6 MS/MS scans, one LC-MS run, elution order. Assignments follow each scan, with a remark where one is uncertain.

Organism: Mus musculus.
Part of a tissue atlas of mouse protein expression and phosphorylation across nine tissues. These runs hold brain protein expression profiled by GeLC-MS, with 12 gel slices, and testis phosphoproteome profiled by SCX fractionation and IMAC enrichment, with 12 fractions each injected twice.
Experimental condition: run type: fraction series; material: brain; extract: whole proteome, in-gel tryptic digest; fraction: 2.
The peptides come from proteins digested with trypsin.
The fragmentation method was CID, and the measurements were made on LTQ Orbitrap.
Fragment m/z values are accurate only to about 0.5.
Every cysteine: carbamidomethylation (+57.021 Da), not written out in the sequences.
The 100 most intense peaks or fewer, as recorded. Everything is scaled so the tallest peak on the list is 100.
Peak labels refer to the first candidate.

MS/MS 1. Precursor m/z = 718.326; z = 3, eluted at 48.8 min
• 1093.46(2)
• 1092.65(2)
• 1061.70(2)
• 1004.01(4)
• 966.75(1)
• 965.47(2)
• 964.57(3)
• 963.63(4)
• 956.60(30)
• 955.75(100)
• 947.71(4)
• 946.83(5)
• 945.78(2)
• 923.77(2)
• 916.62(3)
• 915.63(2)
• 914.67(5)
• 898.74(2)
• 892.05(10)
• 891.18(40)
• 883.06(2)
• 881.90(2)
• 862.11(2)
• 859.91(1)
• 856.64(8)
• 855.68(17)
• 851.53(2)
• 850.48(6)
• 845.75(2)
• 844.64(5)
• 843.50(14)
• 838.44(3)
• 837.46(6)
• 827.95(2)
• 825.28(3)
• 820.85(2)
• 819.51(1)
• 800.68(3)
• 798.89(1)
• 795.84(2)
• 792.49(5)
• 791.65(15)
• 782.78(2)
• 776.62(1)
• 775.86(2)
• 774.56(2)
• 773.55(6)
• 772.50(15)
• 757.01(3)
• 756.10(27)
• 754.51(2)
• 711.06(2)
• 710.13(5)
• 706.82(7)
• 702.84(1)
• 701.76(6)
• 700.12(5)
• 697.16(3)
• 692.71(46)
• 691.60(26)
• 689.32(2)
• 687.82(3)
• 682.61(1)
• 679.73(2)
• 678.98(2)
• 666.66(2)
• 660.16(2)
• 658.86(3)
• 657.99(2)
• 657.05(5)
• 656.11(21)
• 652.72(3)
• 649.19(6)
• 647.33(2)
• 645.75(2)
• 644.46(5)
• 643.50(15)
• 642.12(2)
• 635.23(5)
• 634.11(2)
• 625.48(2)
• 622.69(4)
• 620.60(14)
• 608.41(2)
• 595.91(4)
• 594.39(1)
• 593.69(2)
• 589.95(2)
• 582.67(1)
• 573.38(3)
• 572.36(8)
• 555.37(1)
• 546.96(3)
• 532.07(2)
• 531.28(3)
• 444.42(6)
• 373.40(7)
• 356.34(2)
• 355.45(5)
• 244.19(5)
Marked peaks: y2 at 244.19, y3 at 373.40, y4 at 444.42, b9++ at 546.96, y5 at 572.36, y5 isotope at 573.38, y11++ at 595.91, b10++ at 620.60, y6 at 643.50, y6 isotope at 644.46, b11++ at 656.11, b12++ at 691.60, b13++ at 756.10, y7 at 772.50, b14++ at 791.65, y8 at 843.50, y8 isotope at 844.64, b7 at 850.48, b7 isotope at 851.53, b15++ at 855.68, b16++ at 891.18, y9 at 914.67, y9 isotope at 915.63, b17++ at 955.75, b8 at 963.63, b18++ at 1004.01, y10 at 1061.70, b9 at 1092.65
Best match: PHDEELEIEM[+15.9949]AAEAQAEPK
Assignment confidence: 99%
Close rivals: none in contention
Share of listed intensity explained: 57%; Bonds covered: 12 of 18; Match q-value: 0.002

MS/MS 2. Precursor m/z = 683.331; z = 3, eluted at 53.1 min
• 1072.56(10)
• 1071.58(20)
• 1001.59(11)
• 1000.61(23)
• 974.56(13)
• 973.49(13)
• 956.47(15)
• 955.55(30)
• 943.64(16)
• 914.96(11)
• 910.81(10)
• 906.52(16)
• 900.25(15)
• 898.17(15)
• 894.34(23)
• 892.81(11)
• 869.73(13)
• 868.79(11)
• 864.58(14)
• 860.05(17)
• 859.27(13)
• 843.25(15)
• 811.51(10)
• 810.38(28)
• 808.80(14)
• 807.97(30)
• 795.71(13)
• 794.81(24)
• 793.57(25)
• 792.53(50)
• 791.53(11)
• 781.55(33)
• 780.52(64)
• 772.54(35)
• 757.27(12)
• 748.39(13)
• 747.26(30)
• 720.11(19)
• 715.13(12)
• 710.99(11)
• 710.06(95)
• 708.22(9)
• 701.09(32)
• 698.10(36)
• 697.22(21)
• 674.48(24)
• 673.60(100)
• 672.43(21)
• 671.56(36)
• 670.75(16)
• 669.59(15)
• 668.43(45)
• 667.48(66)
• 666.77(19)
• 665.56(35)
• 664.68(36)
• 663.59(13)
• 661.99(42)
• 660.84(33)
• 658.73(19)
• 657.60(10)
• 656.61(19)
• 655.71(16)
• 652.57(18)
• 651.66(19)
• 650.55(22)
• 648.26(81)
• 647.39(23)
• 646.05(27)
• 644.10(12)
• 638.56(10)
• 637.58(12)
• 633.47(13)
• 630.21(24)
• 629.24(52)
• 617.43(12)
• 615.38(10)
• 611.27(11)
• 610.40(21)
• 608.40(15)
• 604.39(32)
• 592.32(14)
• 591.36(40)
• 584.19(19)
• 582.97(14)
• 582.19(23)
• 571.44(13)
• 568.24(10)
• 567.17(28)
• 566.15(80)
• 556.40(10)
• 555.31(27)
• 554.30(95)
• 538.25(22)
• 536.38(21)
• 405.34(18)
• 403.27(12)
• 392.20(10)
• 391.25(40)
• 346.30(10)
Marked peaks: y3 at 405.34, b10++ at 571.44, y4 at 591.36, y4 isotope at 592.32, b6 or b11++ at 629.24, y10++ at 646.05, y11++ at 710.06, y6 at 791.53, y7 at 906.52, y16++ at 973.49
Best match: TEVEGLQQQQDSLWTER picked at isotope +1
Assignment confidence: 75%
Close rivals: none in contention

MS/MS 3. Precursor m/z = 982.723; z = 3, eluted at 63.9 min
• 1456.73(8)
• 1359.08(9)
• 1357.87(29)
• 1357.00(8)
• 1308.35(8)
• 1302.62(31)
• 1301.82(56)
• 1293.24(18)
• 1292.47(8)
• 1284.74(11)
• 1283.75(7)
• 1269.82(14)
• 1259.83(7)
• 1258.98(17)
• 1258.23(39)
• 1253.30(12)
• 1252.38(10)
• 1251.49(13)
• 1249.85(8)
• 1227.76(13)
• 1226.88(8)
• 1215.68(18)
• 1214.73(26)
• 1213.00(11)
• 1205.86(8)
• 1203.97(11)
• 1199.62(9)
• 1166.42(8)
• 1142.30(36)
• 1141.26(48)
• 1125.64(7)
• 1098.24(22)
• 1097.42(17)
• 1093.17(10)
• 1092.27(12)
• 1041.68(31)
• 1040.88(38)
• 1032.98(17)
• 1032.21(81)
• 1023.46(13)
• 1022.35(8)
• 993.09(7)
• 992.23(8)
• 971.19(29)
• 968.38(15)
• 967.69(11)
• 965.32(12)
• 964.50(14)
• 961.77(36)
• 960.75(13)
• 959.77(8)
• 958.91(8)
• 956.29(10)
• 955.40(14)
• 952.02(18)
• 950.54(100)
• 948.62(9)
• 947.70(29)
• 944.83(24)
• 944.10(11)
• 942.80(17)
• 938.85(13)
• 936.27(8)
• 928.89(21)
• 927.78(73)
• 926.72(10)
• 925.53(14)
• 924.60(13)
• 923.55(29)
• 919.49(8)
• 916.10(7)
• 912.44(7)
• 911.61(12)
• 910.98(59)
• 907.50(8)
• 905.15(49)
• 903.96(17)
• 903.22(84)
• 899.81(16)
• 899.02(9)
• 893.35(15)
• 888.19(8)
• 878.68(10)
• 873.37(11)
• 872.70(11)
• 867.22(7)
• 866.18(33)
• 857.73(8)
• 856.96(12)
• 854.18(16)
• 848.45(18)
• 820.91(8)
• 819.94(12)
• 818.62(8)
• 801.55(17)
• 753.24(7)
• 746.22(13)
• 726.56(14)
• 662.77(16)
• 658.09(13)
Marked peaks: b7 at 753.24, b8 at 866.18, b8 isotope at 867.22, y7 at 873.37, y15++ at 903.22, y23+++ at 910.98, b16++ at 925.53, p-H3PO4+++ at 950.54, y17-H3PO4++ at 992.23, y17++ at 1040.88, y19++ at 1141.26, b11 at 1199.62, y20++ at 1214.73, y21++ at 1258.23, b22++ at 1269.82, y22++ at 1301.82, b13 at 1456.73
Best match: SEQSSM[+15.9949]SIEFGQES[+79.9663]PEHSFAMDFSR
Assignment confidence: 95%
Close rivals: none in contention
Share of listed intensity explained: 30%; Bonds covered: 13 of 24; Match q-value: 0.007

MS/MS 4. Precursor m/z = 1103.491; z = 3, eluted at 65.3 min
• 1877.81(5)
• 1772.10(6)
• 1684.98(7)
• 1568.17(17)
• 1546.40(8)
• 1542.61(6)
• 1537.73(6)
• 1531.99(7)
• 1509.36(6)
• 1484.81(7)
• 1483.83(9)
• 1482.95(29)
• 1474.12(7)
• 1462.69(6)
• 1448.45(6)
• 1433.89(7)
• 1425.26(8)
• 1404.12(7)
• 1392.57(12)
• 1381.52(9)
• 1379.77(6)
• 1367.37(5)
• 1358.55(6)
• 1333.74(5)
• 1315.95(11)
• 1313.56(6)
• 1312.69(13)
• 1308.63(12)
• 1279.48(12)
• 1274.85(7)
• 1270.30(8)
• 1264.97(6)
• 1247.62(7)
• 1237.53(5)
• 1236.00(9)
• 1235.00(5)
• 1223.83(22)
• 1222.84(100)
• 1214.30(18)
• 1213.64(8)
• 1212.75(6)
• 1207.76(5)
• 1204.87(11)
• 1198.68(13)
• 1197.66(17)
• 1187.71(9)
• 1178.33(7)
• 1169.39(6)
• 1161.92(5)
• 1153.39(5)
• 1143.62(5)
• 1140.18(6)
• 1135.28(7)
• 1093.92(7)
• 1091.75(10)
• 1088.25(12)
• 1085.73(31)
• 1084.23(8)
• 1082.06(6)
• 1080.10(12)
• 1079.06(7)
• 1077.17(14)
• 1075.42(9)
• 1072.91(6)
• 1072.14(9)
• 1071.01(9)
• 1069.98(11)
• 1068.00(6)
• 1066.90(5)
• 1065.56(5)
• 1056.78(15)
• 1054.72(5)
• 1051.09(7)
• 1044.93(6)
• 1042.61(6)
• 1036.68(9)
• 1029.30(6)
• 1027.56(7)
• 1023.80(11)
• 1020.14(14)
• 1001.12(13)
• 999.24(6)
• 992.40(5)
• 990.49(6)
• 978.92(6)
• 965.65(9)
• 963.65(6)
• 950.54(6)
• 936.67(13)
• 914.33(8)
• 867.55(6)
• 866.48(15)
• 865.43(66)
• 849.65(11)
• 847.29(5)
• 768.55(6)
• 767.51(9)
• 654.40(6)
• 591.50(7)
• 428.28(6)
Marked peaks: b4-H3PO4 at 428.28, y5 at 591.50, b6-H3PO4 at 654.40, b7-H3PO4 at 767.51, b7-H3PO4 isotope at 768.55, y8 at 849.65, b7 at 865.43, b7 isotope at 866.48, y9 at 936.67, y20++ at 965.65, b19++ at 999.24, y21++ at 1001.12, y22-H2O++ at 1027.56, y22++ at 1036.68, b21-H3PO4++ at 1051.09, b20++ at 1056.78, y23-H2O++ or b21-NH3++ at 1091.75, b22++ at 1143.62, y12 at 1197.66, y12 isotope at 1198.68, y25-H2O++ at 1213.64, y25++ at 1222.84, b10 at 1237.53, y26-H2O++ at 1270.30, y26++ at 1279.48, b11 at 1308.63, y13 at 1312.69, y13 isotope at 1313.56, b26++ at 1315.95, b12 at 1379.77, y28++ at 1392.57, b29-H3PO4++ at 1433.89, b29++ or y15 at 1482.95, b14 at 1537.73, y17 at 1684.98
Best match: RSDS[+79.9663]PEIPFQAATGSSDGLDSSSSGNSFVGLR
Assignment confidence: 75%
Close rivals: RS[+79.9663]DSPEIPFQAATGSSDGLDSSSSGNSFVGLR [20%]

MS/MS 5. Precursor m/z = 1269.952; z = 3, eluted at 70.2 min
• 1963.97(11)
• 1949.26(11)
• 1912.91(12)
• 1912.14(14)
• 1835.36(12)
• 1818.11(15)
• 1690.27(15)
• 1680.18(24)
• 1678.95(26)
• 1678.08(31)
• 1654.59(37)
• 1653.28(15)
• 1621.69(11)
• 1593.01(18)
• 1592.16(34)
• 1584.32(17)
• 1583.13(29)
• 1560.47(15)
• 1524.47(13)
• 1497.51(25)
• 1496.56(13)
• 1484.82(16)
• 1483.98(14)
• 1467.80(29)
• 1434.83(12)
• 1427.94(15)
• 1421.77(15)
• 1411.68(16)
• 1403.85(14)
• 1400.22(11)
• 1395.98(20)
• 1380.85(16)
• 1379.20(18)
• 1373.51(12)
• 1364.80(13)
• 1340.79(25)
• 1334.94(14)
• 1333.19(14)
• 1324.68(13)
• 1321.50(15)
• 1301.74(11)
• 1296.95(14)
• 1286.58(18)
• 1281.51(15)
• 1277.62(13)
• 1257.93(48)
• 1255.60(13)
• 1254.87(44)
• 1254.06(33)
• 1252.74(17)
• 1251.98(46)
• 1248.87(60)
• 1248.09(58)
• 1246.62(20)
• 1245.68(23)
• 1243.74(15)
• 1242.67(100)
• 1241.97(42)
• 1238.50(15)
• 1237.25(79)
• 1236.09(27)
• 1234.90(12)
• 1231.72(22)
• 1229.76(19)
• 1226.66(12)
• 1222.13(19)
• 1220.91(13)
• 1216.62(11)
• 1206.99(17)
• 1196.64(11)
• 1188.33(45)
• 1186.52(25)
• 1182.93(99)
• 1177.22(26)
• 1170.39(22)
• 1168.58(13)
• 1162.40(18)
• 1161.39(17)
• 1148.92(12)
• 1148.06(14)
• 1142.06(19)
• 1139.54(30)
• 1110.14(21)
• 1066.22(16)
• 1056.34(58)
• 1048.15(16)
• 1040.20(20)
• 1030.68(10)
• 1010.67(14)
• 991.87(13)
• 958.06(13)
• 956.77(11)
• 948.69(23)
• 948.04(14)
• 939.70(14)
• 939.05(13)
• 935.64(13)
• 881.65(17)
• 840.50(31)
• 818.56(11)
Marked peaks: y8 at 840.50, y9 at 939.70, y18++ or b25+++ at 956.77, y10 at 1010.67, b20++ at 1170.39, y32+++ at 1188.33, b23++ at 1334.94, y13 at 1380.85, y26++ at 1427.94, y14 at 1467.80, b26++ at 1483.98, y27++ at 1496.56, b28++ at 1592.16, y16 at 1678.08, y16 isotope at 1678.95, y18 at 1912.14
Best match: EDQKGQEHTIDELKQDSFPISLEQAVTDAAM[+15.9949]TSK picked at isotope +2
Assignment confidence: 60%
Close rivals: EDQ[+0.9840]KGQEHTIDELKQDSFPISLEQAVTDAAM[+15.9949]TSK picked at isotope +1 [10%]

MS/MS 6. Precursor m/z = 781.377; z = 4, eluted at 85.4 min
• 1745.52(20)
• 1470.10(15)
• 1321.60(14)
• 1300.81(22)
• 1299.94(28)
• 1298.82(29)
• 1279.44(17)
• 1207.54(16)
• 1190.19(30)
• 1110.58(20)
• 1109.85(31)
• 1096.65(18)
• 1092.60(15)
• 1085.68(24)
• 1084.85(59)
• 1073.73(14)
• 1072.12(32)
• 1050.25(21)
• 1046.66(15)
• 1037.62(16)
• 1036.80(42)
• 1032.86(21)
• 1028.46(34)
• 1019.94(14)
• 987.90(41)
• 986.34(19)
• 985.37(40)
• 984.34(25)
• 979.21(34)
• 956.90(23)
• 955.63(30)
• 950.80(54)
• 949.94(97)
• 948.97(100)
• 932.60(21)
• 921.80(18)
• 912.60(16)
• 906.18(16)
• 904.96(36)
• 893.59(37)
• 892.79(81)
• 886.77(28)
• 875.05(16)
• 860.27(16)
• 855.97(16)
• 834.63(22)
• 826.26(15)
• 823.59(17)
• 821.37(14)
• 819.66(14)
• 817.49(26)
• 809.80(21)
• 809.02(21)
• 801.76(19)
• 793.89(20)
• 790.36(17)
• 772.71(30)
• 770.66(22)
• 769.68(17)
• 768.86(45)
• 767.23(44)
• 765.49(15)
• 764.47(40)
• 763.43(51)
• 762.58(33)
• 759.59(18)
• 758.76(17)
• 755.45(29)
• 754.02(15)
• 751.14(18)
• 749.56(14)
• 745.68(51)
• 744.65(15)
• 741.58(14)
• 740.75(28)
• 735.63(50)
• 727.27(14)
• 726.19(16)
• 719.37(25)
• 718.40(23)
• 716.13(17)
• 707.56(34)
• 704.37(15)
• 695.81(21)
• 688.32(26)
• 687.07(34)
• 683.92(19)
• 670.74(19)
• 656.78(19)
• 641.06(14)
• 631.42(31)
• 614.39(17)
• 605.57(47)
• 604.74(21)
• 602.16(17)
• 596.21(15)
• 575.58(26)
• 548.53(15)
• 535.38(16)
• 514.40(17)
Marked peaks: y5 at 631.42, b7-H2O at 790.36, b15++ at 875.05, y14++ at 892.79, y15++ at 948.97, b8 at 955.63, y16++ at 984.34, y17++ at 1028.46, b18++ at 1036.80, y18++ at 1084.85, b19++ at 1109.85, b20++ at 1190.19, b12-H2O at 1321.60
Best match: HNQVESIFLSAIDMYGHQ[+0.9840]FCIENLQK
Assignment confidence: 15%
Close rivals: HN[+0.9840]QVESIFLSAIDMYGHQFCIENLQK [10%]